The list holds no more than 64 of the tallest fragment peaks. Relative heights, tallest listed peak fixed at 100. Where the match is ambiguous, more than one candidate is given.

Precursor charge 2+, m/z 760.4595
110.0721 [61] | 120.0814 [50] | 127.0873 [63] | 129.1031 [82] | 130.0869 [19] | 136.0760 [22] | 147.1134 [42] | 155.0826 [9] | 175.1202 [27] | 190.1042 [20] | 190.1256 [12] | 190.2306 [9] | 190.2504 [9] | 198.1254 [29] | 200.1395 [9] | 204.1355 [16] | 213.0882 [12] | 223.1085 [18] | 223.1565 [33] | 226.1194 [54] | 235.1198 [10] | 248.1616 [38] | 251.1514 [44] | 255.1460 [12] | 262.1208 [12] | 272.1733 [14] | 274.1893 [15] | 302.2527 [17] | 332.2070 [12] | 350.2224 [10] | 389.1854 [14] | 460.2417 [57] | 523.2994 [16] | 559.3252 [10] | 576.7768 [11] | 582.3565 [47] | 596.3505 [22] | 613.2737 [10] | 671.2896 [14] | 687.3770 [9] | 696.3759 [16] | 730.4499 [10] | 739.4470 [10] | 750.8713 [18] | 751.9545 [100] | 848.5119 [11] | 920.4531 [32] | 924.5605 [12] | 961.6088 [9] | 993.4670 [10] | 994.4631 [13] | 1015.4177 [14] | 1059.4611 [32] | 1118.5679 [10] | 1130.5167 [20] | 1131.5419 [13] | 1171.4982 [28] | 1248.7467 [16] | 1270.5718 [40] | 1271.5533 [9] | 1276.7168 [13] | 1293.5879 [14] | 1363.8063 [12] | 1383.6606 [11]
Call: KVENALIRPINPR (90%)
Molecular formula: C67H118N22O18
Calculated mass: 1518.8994 Da
Explained intensity: 18%
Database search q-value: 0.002
Species: Equus caballus
Precursor neutral mass: 1518.904 Da
Fragment matches: 751.9545 (prec-NH3²⁺); 582.3565 (y10²⁺); 175.1202 (y1); 596.3505 (y5); 1248.7467 (b11); 272.1733 (y2); 255.1460 (y2-NH3); 924.5605 (b8); 848.5119 (y7-NH3); 961.6088 (y8-NH3)
Probable second peptide in the scan: HLVGVC(+57.02)YTEDEAK (2+), giving 147.1134 (y1); 251.1514 (b2); 350.2224 (b3); 1171.4982 (y10); 1270.5718 (y11); 1383.6606 (y12)

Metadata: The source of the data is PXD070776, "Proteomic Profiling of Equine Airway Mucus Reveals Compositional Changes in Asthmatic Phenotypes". Species sampled: Equus caballus. Sample details: material: airway mucus from bronchoalveolar lavage fluid; extract: Alcian Blue precipitated mucus pellet, FASP tryptic digest. Peptides were produced with trypsin as the protease. The instrument was Q Exactive HF, and the fragmentation method was HCD.